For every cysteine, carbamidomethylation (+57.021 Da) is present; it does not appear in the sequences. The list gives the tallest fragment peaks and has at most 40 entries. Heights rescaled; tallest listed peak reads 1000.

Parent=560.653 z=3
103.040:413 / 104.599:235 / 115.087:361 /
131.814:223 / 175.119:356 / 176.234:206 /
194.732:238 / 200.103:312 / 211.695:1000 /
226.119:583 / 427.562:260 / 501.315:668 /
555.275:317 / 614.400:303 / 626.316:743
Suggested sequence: [Delta:H(2)C(2)]-AQSELAVAAAQLAAIAR
Estimated confidence: 35%
Identified fragments:
626.316,b6
501.315,y5
226.119,b2
175.119,y1
555.275,b5
200.103,internal AQ
614.400,y6

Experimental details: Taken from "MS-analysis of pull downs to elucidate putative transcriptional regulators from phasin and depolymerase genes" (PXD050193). Biological source: Cupriavidus necator H16. Experimental condition: strain: Re2058/pCB113 (derived from H16); material: promoter pull-down eluate from crude protein extract; medium: mineral salts medium with canola oil and urea; treatment: promoter DNA pull-down. Digestion: trypsin. Spectra from Q Exactive HF. Processing: isotope clusters collapsed and converted to charge 1; other peaks left as measured.